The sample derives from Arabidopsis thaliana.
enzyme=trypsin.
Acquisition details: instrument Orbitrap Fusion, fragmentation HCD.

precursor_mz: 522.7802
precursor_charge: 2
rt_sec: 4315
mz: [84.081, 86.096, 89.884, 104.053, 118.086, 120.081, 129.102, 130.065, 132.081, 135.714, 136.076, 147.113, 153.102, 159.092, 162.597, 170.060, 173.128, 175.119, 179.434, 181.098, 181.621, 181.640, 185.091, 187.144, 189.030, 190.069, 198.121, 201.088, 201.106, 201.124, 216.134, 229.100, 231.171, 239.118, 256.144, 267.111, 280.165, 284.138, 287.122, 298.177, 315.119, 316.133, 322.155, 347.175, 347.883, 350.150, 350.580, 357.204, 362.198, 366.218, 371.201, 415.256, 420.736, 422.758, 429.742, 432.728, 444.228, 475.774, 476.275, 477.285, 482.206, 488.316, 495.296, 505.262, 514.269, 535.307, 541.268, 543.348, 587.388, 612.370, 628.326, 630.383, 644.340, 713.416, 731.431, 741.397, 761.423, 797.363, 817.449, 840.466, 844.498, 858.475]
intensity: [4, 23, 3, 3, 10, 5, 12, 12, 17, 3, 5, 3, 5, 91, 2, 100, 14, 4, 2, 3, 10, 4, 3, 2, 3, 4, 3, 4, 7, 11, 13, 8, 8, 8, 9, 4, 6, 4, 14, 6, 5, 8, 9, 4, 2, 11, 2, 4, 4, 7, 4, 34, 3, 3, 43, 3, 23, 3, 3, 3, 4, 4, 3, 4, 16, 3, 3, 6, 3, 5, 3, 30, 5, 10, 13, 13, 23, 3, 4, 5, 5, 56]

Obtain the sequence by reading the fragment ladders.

The neutral mass calculated from the precursor m/z 522.7802 and charge 2+ is 1043.546 Da.

Starting from water plus a proton (19.018), the y series reads from the C-terminus:
y1 118.086: +99.068 = V
y2 231.171: +113.085 = L/I
y4 415.256: +184.085 = possibly P + S (order not shown)
y5 543.348: +128.092 = K
y6 630.383: +87.035 = S
y7 761.423: +131.040 = M
y8 858.475: +97.052 = P
Step from the last y ion to MH+: 186.08 = W

Sequence with mass gaps: WPMSK<gap 184.085>LV. L is written for L/I.

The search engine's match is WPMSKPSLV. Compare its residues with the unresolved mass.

Gap 184.085 -> PS (184.085)
The peptide's calculated mass is 1043.547 Da.

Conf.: 0.99
Marked peaks:
ion	m/z
y1	118.086
y2	231.171
y4	415.256
y5	543.348
y6	630.383
y7	761.423
y8	858.475
y8^2+	429.742
b2	284.138
y6-H2O	612.370
y8-H2O	840.466
y8-H2O^2+	420.736
b7-NH3	797.363
a2	256.144
parent-NH3^2+	514.269
internal-SL-CO	173.128
internal-PS	185.091
internal-PM-CO	201.106
internal-SL	201.124
internal-SK	216.134
internal-PM	229.100
internal-PSL-H2O	280.165
internal-PSL	298.177
internal-PMS	316.133
internal-MSK	347.175
internal-PMSK	444.228
Imm-K-NH3	84.081
Imm-L/I	86.096
Imm-M	104.053
Imm-W	159.092